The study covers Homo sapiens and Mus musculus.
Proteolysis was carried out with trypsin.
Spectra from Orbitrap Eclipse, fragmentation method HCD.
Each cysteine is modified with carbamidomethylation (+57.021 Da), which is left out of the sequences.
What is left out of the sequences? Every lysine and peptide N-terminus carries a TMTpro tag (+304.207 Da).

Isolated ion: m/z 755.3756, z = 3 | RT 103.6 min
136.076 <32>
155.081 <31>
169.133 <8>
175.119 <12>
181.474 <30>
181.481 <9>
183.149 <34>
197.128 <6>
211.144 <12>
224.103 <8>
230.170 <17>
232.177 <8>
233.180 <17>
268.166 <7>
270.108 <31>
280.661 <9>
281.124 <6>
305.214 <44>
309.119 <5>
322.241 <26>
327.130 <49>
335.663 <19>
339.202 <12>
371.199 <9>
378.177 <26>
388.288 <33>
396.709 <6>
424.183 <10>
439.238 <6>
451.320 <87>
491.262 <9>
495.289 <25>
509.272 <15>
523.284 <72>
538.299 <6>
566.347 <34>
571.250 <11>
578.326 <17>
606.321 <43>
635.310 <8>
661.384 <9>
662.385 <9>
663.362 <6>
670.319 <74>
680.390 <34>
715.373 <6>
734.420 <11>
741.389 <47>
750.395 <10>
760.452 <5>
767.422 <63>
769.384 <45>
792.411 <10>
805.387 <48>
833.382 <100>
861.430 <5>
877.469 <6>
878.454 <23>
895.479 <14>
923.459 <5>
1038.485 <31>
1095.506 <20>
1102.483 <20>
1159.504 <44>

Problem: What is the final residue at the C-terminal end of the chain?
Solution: Lysine (K)

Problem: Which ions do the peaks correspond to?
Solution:
ion	m/z
imm. Y	136.08
int(PG)	155.08
int(PL-CO)	183.15
int(PL)	211.14
int(GPL)	268.17
int(PGD)	270.11
whole tag	305.21
int(PGDG)	327.13
int(PLQ)	339.20
int(PGDGP)	424.18
y5-H2O^2	439.24
y1	451.32
a1	495.29
b1	523.28
y2	566.35
b2-CH4SO	606.32
y3-H2O	662.39
y3-NH3	663.36
b2	670.32
y3	680.39
y4-NH3	750.40
y4	767.42
b3-CH4SO	769.38
a3	805.39
b3	833.38
y5-H2O	877.47
y5-NH3	878.45
y5	895.48
b5-CH4SO	923.46
b6-CH4SO	1038.49
b7-CH4SO	1095.51
b6	1102.48
b7	1159.50

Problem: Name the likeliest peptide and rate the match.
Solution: W[Dioxidation]M[Oxidation]YPGDGPLQSNDK
Posterior probability: 90%

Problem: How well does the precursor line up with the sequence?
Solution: -1.2 ppm, based on a calculated m/z of 755.3765.

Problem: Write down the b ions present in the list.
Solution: b1, b2, b3, b6 and b7.